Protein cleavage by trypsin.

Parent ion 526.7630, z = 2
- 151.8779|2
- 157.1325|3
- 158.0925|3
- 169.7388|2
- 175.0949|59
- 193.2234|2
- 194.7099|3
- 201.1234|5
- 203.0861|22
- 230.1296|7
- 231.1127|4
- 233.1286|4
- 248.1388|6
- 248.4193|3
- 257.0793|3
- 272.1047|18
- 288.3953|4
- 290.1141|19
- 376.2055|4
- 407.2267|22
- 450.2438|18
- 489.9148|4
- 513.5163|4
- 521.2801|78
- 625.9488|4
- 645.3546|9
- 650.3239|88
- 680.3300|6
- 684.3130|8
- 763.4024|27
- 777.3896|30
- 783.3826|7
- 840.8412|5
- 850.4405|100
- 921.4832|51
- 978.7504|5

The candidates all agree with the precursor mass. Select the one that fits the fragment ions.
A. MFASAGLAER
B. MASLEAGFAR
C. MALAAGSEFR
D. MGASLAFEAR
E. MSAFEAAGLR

B; MASLEAGFAR. Matching the b and y ions to the spectrum gives 1 for A, 8 for B, 3 for C, 1 for D and 3 for E.

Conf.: 99%
Marked peaks: y4 at 450.2438, y5 at 521.2801, y6 at 650.3239, y7 at 763.4024, y8 at 850.4405, y9 at 921.4832, b2 at 203.0861, b3 at 290.1141, y1-NH3 at 158.0925, b3-H2O at 272.1047, internal-SL at 201.1234